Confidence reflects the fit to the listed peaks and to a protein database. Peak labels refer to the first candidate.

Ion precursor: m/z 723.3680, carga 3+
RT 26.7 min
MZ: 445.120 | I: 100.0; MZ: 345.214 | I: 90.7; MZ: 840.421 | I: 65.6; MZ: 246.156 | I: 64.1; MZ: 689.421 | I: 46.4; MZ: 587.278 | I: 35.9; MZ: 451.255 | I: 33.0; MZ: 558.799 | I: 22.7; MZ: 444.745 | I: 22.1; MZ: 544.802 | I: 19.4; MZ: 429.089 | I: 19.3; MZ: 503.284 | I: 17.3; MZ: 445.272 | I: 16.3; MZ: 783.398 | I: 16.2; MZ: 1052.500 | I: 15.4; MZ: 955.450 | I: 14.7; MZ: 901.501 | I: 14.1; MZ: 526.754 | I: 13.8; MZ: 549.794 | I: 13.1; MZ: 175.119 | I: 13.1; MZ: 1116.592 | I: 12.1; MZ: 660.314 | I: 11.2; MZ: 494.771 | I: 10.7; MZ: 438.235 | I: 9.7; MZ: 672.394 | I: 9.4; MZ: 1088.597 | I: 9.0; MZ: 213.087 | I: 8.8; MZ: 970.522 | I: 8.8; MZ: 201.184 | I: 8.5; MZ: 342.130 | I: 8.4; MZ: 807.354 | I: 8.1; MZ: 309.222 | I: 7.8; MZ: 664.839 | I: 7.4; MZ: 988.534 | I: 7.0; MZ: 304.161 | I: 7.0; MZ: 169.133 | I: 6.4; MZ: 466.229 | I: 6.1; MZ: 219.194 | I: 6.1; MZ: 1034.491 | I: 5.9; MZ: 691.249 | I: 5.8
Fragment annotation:
175.119 → y(1)
213.087 → internal DP
246.156 → y(2)
342.130 → internal PED
345.214 → b(3)(2+)
451.255 → b(5)(2+)
466.229 → internal PN[Deamidated]GPV
494.771 → b(6)(2+)
526.754 → y(10)(2+)
549.794 → b(7)-H2O(2+)
558.799 → b(7)(2+)
587.278 → y(5)
664.839 → b(9)(2+)
672.394 → b(3)-NH3
689.421 → b(3)
783.398 → y(7)
840.421 → y(8)
901.501 → b(5)
955.450 → y(9)
970.522 → b(6)-H2O
988.534 → b(6)
1034.491 → y(10)-H2O
1052.500 → y(10)
1088.597 → a(7)
1116.592 → b(7)
Possible sequences:
#1 [iTRAQ8plex]-RLDPDSQPN[Deamidated]GPVPEDAR (prob. 0.99)
Modified residues: an iTRAQ 8-plex tag on the N-terminus and deamidation on N9
Formula: C84[13C]7H146N27[15N]O33
Calculated monoisotopic mass: 2167.0812 Da
Mass error: +0.4 ppm
Bond coverage: 10 of 16
From protein: Protein FAM246A-like (LOC120095536, A0A8I6AW96)
Measured neutral mass: 2167.082 Da

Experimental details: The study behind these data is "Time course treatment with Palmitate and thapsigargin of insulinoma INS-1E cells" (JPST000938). Source species: Rattus rattus. Proteins were cut into peptides with trypsin. Instrument = LTQ Orbitrap Velos; fragmentation = HCD.